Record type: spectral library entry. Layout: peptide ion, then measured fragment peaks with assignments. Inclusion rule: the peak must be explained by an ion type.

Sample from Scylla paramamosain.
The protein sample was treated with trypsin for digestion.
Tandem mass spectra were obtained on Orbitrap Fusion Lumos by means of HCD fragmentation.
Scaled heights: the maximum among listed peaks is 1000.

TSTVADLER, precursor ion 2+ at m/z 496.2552
<peaks>
158.092;213 = y1-17
161.092;287 = a2
171.076;167 = b2-18
175.119;1000 = y1
417.245;504 = y3
532.271;279 = y4
603.310;893 = y5
702.378;428 = y6
803.424;394 = y7
</peaks>
P(correct): 99%